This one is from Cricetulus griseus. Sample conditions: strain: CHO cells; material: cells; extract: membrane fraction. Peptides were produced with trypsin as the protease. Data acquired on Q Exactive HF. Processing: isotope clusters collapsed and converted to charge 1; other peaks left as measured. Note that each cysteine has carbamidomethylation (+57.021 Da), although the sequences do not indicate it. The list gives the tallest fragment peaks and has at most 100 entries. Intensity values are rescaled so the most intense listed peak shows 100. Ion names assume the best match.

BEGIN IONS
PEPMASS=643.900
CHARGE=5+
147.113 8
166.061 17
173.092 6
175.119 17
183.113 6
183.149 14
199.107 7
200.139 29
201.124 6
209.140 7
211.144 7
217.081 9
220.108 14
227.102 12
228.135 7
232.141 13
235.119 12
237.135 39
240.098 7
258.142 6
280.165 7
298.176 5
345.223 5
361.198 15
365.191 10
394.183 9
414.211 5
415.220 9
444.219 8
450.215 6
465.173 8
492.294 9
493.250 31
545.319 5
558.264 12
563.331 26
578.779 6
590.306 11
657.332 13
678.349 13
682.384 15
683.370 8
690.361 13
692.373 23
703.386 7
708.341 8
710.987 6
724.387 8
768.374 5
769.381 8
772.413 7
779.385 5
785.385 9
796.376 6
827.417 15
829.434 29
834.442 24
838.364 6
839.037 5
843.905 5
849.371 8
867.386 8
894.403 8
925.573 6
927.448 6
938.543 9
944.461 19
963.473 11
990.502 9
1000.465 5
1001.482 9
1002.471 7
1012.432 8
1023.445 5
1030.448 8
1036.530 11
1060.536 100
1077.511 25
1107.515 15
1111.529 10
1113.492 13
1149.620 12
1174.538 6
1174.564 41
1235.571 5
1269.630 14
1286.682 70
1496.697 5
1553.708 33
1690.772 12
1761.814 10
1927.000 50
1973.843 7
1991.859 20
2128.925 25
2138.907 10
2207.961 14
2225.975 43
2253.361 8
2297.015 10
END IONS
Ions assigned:
m/z 175.119: y1
m/z 209.140: a2
m/z 232.141: y2
m/z 237.135: b2
m/z 280.165: internal PLS-H2O
m/z 298.176: internal PLS
m/z 345.223: y3
m/z 365.191: b3
m/z 394.183: internal HQGA
m/z 415.220: y7^2+
m/z 465.173: internal PHDD
m/z 492.294: y4
m/z 493.250: b5
m/z 563.331: y5
m/z 590.306: b6
m/z 692.373: y6
m/z 703.386: b7
m/z 772.413: b8-H2O
m/z 829.434: y7
m/z 838.364: y22^3+
m/z 944.461: y8
m/z 990.502: b10
m/z 1107.515: y9
m/z 1113.492: y19^2+
m/z 1235.571: y10
m/z 1496.697: y12
m/z 1553.708: y13
m/z 1690.772: y14
m/z 1761.814: y15
m/z 1973.843: y17-H2O
m/z 1991.859: y17
m/z 2128.925: y18
m/z 2207.961: y19-H2O
m/z 2225.975: y19
m/z 2297.015: y20
Possible identities:
#1 VHQGAPLSEAPHDDAHGNFQYDHEAFLGR	very high
Modifications: none; Formula: C141H199N43O45; Backbone bonds with an ion: 23 of 28; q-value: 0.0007; Precursor neutral mass: 3214.464 Da